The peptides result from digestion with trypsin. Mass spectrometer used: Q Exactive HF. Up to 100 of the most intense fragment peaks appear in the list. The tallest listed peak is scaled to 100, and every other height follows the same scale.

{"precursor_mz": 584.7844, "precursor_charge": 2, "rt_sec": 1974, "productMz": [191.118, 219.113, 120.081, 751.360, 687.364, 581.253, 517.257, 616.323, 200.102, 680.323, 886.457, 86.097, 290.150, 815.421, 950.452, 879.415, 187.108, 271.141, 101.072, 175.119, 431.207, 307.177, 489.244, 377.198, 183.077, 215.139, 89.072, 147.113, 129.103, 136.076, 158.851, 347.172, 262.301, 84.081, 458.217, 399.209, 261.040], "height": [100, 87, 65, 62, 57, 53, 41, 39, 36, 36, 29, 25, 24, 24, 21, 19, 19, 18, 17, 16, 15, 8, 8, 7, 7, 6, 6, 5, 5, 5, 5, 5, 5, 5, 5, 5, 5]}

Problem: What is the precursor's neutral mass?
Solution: 1167.554 Da, the result of (m/z minus 1.00728) times 2.

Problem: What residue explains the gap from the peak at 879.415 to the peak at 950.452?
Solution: With a residue mass of 71.037, alanine (A) matches the gap of 71.037.

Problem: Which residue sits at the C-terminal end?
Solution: It is arginine (R).

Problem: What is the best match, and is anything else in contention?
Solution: AFAQAVGM[Oxidation]MAR, probability 85% / AFAQAVGMM[Oxidation]AR, probability 15%

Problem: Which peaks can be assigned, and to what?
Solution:
101.072	Imm-Q
120.081	Imm-F
175.119	y1
191.118	a2
200.102	internal AQ
219.113	b2
271.141	internal AQA
290.150	b3
347.172	internal FAQ
377.198	y3
489.244	b5
517.257	y5-64
581.253	y5
616.323	y6-64
680.323	y6
687.364	y7-64
751.360	y7
815.421	y8-64
879.415	y8
886.457	y9-64
950.452	y9

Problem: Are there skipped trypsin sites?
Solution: No.

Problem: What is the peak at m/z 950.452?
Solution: m/z 950.452: y9, the last 9 residues (AQAVGMMAR), charge 1+.

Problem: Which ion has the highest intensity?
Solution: The annotation at m/z 191.118 is a2, which stands for the first 2 residues (AF), charge 1+, minus CO.